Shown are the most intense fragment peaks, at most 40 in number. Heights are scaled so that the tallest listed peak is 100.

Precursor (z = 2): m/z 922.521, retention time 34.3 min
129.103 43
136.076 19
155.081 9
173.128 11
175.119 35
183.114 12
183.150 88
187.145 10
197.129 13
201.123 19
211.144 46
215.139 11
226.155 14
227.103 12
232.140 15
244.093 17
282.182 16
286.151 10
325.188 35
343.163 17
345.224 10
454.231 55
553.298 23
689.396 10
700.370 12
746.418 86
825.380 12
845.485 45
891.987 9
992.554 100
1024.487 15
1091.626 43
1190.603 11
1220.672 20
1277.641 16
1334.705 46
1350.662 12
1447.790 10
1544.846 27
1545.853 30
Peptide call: LSVPINEVFVGSTGVIGR
Reliability: very strong
Modified residues: none | Matched intensity: 81% | Cleavages seen: 13 of 17 | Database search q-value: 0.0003 | Source protein: Arginine biosynthesis bifunctional protein ArgJ (argJ, A0A0K2GBD1) | Protein positions: 101-118 | Order not fixed by the main ion series: L1-S2, S12-V15
Annotated peaks: 173.128 [a2], 175.119 [y1], 183.114 [b2-H2O], 183.150 [internal PI-CO], 197.129 [internal VP], 201.123 [b2], 211.144 [internal PI], 232.140 [y2], 244.093 [internal NE], 282.182 [b3-H2O], 325.188 [internal PIN], 343.163 [internal NEV], 345.224 [y3], 454.231 [internal PINE], 553.298 [internal PINEV], 689.396 [y7], 700.370 [internal PINEVF], 746.418 [y8], 845.485 [y9], 992.554 [y10], 1091.626 [y11], 1220.672 [y12], 1334.705 [y13], 1447.790 [y14], 1544.846 [y15], 1545.853 [y15 isotope]

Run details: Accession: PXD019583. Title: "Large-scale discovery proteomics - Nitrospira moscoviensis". The biological source of the sample is Nitrospira moscoviensis. The sample: strain: M-1; genome: NZ_CP011801.1; material: cells; medium: NOB mineral salts medium with nitrite; setting: membrane bioreactor, steady state; extract: membrane protein fraction (DDM solubilised). Digestion of the proteins employed trypsin. Measured on Q Exactive.